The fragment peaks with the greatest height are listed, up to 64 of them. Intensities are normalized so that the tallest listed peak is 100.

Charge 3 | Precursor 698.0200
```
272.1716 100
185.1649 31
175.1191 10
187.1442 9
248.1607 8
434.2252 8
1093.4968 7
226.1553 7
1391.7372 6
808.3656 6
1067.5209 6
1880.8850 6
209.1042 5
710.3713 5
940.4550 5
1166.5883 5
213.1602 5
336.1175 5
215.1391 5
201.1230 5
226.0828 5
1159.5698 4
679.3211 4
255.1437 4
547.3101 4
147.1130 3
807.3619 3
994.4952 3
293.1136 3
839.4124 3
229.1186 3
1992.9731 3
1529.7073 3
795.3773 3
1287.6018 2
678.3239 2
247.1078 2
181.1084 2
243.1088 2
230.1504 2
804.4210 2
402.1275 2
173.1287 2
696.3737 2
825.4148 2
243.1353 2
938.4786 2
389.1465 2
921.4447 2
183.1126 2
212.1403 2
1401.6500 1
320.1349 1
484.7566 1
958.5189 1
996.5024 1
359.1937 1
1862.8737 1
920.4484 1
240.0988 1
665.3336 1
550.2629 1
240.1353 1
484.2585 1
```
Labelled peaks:
ion	m/z
y1	147.1130
y2	248.1607
y4	434.2252
y5	547.3101
y6	710.3713
y7	839.4124
y8	938.4786
y9	1067.5209
y10	1166.5883
y12	1391.7372
y12²⁺	696.3737
y15²⁺	825.4148
y17²⁺	940.4550
y18	1992.9731
b2	213.1602
y2-H2O	230.1504
y3-H2O	359.1937
y4-NH3²⁺	209.1042
y8-NH3	921.4447
y17-NH3	1862.8737
a2	185.1649
DDNG internal	402.1275
Assignment: VIDDNGSPKVEVEYLGETK
Probability: 99%
Runners-up: none close
PTMs: none
Chemical formula: C91H146N22O34
Precursor mass error: +0.5 ppm
Bond coverage: 13 of 18
Measured neutral mass: 2091.038 Da
Order not shown by the fragments: N5-S7, P8-K9, G16-E17

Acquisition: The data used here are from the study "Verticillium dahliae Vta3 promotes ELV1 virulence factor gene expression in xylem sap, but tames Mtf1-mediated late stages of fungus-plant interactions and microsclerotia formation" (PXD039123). Organism(s): Verticillium dahliae JR2. Recorded for this sample: strain: JR2; material: mycelium; medium: potato dextrose medium; time: 5 days growth; extract: GFP-Trap pull-down eluate. The protein sample was treated with trypsin for digestion. Which instrument? Q Exactive HF. Fragments with a clear isotope pattern were recalculated as singly charged ions.